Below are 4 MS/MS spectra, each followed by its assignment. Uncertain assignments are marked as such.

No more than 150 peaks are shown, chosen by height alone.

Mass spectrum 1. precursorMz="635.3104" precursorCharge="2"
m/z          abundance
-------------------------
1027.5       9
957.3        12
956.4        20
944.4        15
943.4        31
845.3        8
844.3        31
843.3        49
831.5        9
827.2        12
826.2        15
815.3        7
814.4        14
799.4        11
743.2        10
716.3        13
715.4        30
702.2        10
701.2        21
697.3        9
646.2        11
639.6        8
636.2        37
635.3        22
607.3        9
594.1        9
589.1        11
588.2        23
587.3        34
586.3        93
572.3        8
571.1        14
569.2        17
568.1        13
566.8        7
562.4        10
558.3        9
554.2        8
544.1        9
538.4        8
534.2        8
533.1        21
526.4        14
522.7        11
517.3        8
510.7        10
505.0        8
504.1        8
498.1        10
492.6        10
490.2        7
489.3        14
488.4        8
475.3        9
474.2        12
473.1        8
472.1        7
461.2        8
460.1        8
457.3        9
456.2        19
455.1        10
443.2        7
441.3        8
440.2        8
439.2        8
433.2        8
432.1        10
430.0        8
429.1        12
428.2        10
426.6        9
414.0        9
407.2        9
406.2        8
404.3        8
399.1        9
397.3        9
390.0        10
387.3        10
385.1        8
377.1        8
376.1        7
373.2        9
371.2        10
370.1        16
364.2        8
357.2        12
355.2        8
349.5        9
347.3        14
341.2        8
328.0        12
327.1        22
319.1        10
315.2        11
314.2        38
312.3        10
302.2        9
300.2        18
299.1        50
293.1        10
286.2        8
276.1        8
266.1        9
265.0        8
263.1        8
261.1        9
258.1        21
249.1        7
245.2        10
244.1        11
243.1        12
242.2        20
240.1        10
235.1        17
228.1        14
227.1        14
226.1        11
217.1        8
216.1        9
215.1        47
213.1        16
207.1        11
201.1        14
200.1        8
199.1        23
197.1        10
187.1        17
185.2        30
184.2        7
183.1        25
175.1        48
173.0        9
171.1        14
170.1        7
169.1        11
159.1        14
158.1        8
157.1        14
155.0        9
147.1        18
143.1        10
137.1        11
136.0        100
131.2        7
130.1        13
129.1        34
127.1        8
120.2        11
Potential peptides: not identified

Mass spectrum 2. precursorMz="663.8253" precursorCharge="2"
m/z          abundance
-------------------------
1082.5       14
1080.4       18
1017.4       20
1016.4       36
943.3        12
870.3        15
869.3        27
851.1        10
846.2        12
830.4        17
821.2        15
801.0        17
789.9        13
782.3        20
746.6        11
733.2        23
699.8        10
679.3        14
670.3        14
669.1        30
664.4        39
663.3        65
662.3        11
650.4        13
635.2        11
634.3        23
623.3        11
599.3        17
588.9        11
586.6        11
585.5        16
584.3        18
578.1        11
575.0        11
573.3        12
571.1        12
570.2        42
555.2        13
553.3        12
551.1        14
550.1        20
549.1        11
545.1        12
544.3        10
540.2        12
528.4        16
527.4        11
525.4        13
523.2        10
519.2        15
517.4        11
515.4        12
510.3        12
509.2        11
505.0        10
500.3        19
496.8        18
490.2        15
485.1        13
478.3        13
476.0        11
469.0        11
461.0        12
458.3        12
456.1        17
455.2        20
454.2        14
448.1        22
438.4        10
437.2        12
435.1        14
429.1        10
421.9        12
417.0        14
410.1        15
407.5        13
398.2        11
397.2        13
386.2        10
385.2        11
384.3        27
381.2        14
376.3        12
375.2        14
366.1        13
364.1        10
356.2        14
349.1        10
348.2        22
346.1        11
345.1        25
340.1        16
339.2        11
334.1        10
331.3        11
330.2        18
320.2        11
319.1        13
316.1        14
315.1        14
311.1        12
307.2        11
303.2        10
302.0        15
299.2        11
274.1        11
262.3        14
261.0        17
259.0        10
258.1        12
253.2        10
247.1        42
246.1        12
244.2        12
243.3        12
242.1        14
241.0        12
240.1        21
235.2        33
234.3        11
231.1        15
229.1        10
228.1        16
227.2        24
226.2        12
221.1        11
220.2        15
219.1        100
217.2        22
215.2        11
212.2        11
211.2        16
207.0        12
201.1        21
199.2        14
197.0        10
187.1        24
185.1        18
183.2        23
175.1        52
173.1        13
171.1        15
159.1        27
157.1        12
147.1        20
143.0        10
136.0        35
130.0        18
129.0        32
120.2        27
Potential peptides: unidentified

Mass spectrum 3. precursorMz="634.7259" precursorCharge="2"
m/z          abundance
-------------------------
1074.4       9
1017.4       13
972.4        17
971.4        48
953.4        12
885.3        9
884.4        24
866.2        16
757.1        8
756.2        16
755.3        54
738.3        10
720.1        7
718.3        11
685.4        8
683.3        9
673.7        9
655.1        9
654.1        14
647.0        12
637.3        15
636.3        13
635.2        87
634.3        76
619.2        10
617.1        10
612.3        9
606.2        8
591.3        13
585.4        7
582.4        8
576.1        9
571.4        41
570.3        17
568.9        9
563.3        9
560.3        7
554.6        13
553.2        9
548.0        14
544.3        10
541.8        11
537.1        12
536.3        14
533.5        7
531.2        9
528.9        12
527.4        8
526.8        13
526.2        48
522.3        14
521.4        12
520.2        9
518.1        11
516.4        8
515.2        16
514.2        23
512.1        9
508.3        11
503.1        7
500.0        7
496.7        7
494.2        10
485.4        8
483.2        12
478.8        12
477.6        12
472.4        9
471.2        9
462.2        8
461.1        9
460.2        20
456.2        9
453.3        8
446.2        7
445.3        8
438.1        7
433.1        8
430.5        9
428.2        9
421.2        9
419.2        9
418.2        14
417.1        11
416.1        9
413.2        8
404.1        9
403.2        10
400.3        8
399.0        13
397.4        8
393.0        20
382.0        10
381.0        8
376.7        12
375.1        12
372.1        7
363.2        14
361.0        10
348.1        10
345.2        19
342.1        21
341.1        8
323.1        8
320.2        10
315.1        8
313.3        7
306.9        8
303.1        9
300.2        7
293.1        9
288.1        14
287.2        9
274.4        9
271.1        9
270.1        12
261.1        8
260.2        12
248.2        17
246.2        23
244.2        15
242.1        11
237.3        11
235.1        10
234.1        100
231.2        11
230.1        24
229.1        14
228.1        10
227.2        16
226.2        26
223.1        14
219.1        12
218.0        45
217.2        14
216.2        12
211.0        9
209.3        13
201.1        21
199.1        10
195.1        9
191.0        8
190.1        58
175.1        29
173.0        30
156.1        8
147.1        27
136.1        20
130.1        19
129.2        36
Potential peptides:
1) NCS(ph)ETQYESK [near certain]
Fragment ions:
129.2: y1-H2O
136.1: imm Y
147.1: y1
190.1: a2
218.0: b2
234.1: y2
287.2: b3-H3PO4
345.2: y3-H2O
363.2: y3
416.1: b4-H3PO4
526.2: y4
755.3: y6
756.2: y6 isotope
884.4: y7
885.3: y7 isotope
953.4: y8-H3PO4

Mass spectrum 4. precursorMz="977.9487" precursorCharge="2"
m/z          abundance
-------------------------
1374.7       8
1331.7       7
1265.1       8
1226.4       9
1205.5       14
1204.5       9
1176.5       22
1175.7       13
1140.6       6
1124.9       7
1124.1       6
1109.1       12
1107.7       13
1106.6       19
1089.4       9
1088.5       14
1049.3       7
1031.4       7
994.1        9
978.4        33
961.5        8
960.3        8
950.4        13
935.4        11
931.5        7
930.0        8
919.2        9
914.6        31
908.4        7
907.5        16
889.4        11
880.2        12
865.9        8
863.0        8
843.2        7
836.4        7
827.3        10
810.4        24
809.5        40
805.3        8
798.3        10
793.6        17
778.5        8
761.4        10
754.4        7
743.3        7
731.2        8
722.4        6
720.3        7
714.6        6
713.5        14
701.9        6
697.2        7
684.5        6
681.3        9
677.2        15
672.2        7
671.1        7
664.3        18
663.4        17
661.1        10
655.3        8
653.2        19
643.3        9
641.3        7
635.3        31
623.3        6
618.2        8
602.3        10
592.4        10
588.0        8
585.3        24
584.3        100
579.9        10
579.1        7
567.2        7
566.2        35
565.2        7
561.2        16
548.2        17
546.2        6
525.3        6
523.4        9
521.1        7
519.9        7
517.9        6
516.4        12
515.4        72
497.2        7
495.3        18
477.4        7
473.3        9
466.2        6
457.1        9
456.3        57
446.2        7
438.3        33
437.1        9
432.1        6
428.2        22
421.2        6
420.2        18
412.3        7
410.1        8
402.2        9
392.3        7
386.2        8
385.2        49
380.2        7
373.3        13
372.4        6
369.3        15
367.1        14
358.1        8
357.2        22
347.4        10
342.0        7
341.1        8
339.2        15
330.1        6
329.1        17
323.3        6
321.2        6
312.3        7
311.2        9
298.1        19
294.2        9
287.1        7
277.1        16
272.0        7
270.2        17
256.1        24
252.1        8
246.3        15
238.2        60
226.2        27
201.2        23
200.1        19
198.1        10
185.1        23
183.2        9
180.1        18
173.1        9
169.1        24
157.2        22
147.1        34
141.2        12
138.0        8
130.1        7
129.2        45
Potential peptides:
1) SPAEAKS(ph)PAEPKS(ph)PATVK [near certain]
Fragment ions:
129.2: y1-H2O
147.1: y1
157.2: a2
185.1: b2
238.2: b3-H2O
246.3: y2
256.1: b3
347.4: y3
357.2: a4
367.1: b4-H2O
385.2: b4
386.2: b4 isotope
428.2: a5
438.3: b5-H2O
456.3: b5
457.1: b5 isotope
515.4: y5
516.4: y5 isotope
566.2: b6-H2O
584.3: b6
585.3: b6 isotope
653.2: b7-H3PO4
809.5: y8-H3PO4
889.4: y8-H2O
907.5: y8
908.4: y8 isotope
950.4: b10-H3PO4
1031.4: b10-NH3
1106.6: y11-H3PO4
1175.7: b12-H3PO4
1204.5: y11

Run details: The sample was taken from Mus musculus. The study asks how inhibiting Hsp90 in the spinal cord changes mu-opioid receptor signaling and morphine pain relief in mice. For proteomics, spinal cord lysates from mice treated intrathecally with the Hsp90 inhibitor 17-AAG or with vehicle (3 mice each) were compared by label-free quantitative proteomics. Recorded on Orbitrap Fusion Lumos. Fragment masses are of low resolution, good to about 0.5 m/z.